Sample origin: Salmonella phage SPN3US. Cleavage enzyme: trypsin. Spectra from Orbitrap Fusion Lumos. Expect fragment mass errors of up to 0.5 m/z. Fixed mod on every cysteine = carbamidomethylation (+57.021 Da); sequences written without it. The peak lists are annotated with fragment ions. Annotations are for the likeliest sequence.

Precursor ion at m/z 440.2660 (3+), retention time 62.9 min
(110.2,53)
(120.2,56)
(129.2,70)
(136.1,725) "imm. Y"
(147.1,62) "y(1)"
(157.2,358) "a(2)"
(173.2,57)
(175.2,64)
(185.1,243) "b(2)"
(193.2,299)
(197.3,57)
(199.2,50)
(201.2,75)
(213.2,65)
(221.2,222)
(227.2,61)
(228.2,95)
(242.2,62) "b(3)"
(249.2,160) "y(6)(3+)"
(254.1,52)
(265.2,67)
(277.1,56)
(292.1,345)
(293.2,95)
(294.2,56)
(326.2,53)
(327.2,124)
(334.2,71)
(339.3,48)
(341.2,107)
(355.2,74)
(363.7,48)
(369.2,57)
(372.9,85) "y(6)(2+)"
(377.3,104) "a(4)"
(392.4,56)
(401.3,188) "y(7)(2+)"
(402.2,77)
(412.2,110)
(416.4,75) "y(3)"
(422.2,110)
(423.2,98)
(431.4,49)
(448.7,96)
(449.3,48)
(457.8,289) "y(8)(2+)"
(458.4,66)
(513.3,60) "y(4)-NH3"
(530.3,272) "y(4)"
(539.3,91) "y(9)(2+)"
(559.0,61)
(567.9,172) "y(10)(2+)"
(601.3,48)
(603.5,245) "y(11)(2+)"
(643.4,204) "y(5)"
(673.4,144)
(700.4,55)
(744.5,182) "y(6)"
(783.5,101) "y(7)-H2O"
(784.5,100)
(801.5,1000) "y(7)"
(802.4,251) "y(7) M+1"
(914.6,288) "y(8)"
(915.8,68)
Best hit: IAGYLGTLNLRK
Certainty: firm
Also possible: none found
Formula: C60H103N17O16
Monoisotopic mass: 1317.7769 Da
Precursor mass error: -0.5 ppm
Matched intensity: 59%
Protein's organism: Salmonella phage
Observed mass: 1317.776 Da